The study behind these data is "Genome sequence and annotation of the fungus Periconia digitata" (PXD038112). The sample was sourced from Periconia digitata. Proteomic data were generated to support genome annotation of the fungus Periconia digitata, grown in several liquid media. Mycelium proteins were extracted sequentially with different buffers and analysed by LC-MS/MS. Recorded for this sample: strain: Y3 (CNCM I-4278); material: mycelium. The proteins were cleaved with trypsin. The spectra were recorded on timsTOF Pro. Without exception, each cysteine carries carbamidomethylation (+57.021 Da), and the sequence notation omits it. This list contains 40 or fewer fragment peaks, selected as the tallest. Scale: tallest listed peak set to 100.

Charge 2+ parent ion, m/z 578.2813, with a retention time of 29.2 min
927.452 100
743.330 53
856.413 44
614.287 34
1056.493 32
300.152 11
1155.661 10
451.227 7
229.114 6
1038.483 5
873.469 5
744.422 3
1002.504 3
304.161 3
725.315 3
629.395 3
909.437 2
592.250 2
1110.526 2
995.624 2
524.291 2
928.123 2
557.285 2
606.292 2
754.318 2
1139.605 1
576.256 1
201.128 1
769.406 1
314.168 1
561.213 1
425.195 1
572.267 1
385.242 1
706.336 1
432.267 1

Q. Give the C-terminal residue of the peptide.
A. R = arginine.

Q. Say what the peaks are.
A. y2 at 304.161 | y3 at 451.227 | y4 at 614.287 | y5 at 743.330 | y6 at 856.413 | y7 at 927.452 | y8 at 1056.493 | b2 at 229.114 | b3 at 300.152 | y5-H2O at 725.315 | y7-H2O at 909.437 | y8-H2O at 1038.483 | int. EAL at 314.168

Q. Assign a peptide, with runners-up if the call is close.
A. VEALEYFER - confident, 99%